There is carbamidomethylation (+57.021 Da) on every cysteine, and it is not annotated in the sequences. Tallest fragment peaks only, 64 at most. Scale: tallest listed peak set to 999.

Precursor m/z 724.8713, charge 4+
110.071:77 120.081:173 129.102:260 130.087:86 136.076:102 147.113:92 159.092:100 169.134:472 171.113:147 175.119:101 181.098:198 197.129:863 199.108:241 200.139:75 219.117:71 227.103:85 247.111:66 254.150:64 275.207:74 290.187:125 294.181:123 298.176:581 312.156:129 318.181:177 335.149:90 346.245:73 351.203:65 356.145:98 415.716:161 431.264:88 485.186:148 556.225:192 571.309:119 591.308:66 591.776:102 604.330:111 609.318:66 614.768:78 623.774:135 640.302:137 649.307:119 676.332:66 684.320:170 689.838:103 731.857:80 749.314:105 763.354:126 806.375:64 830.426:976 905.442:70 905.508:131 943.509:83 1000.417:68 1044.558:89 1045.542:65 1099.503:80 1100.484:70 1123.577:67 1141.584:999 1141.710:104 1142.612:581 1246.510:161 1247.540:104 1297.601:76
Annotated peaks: 147.113: y1 +K | 275.207: y2 +K | 346.245: y3 +A | 604.330: y5 +EE | 830.426: y7 +PE | 415.716: y7²⁺ | 943.509: y8 +I | 1044.558: y9 +T | 571.309: y10²⁺ +P | 129.102: y1-H2O | 130.087: y1-NH3 | 763.354: b14-H2O²⁺ | 298.176: int(TPV) | 312.156: int(PVD) | 356.145: int(PEE) | 485.186: int(PEEE) | 556.225: int(PEEEA) | 684.320: int(PEEEAK) | 159.092: imm. W
Peptide: [+42.0106]-VATPVDWKDGDSVMVLPTIPEEEAKK (uncertain); VATPVDWK[+42.0106]DGDSVMVLPTIPEEEAKK (outside chance)
The doubt is over which residue is modified.
Protein match: Peroxiredoxin-6 (PRDX6, P30041) | Neutral mass: 2895.456 Da

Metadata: organism=Homo sapiens. The sample: clinical group: histologically normal; time: adult; material: retina; extract: SDS-PAGE gel protein fractionation; method: gel fractionation, LTQ Orbitrap Elite; fraction: 19. Proteolytic enzyme: trypsin. Fragmentation type: HCD.